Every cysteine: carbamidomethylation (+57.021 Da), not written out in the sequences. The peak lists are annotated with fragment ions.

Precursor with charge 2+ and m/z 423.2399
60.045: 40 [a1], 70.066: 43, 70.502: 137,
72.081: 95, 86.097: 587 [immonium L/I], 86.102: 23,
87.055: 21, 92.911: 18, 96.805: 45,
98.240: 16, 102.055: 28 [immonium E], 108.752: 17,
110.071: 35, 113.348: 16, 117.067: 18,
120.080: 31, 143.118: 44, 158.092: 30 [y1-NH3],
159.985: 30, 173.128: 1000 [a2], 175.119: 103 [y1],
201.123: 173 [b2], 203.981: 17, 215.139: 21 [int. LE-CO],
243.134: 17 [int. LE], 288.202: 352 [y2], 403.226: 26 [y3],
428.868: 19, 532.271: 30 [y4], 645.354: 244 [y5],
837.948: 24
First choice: SILEN(deam)LR (confidence 90%); alternatively SLLEDIR (confidence 10%)
Different peptides fit this precursor.
Calculated monoisotopic mass: 844.4654 Da
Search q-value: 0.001
Protein's organism: Homo sapiens

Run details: The sample under study is from Homo sapiens. Sample details: material: cerebrospinal fluid. enzyme=trypsin. Instrument = Q Exactive. The peak lists were processed by MaxQuant, which moves fragments of known charge to their 1+ m/z.